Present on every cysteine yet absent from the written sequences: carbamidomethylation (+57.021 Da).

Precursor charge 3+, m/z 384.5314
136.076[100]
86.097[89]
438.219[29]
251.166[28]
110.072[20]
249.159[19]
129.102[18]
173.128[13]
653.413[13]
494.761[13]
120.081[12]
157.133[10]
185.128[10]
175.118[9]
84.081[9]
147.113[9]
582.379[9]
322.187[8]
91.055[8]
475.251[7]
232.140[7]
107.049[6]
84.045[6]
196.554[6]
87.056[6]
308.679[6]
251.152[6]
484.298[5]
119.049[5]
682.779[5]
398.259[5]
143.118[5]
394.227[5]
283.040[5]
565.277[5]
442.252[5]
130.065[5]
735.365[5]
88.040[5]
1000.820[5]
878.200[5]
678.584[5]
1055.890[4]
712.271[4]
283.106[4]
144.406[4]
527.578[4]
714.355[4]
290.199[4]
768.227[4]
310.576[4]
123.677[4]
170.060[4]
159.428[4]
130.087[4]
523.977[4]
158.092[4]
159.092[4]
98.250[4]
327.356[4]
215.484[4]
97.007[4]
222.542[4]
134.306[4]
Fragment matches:
175.118	y1 +R
232.140	y2 +G
251.166	y4++ +LR
308.679	y5++ +D
438.219	y8++ +GSD
494.761	y9++ +L
158.092	y1-NH3
484.298	y4-NH3
714.355	y6-NH3
249.159	a2
86.097	L/I immonium
88.040	D immonium
136.076	Y immonium
Candidate: YLGSDDLRGR (high)
Precursor error: -0.6 ppm | Explained intensity: 50% | Protein: Urocanate hydratase (UROC1, A0A671W113) | Location: 240-249 | Organism: Sparus aurata | Neutral mass: 1150.572 Da

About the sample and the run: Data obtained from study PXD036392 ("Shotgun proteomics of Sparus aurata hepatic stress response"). Species sampled: Sparus aurata. Digestion: trypsin. Spectra were acquired on Q Exactive.